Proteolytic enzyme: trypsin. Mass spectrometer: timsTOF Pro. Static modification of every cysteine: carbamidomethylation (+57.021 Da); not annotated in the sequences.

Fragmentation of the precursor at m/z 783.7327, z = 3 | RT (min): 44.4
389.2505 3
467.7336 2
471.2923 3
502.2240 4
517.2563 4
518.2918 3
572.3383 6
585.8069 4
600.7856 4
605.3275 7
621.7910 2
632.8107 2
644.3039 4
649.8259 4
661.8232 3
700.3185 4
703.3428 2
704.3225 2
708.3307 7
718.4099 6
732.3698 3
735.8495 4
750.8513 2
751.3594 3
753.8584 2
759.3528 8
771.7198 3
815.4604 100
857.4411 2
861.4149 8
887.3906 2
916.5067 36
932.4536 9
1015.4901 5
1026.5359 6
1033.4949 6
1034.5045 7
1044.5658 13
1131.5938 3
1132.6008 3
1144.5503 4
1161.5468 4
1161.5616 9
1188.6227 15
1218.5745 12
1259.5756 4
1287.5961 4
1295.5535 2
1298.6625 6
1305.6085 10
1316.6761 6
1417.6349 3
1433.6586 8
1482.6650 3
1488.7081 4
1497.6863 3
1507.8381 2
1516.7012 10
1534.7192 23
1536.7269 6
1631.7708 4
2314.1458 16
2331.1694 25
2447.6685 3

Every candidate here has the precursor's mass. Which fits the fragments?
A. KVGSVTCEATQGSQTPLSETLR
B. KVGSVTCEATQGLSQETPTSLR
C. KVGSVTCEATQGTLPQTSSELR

A, peptide KVGSVTCEATQGSQTPLSETLR. Number of matched b and y ions: 23 for A, 12 for B and 12 for C.

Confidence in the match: near certain, 99%
Ions assigned:
ion	m/z
y3	389.2505
y4	518.2918
y5	605.3275
y6	718.4099
y7	815.4604
y8	916.5067
y9	1044.5658
y10	1131.5938
y11	1188.6227
y12	1316.6761
b5	471.2923
b6	572.3383
b7	732.3698
b8	861.4149
b9	932.4536
b10	1033.4949
b10^2+	517.2563
b11	1161.5616
b12	1218.5745
b13	1305.6085
b14	1433.6586
b15	1534.7192
b16	1631.7708
y11-18^2+	585.8069
y12-18	1298.6625
b10-18	1015.4901
b12-18^2+	600.7856
b13-18	1287.5961
b13-18^2+	644.3039
b14-18^2+	708.3307
b15-18	1516.7012
b15-17^2+	759.3528
b10 M+1	1034.5045
y10 M+1	1132.6008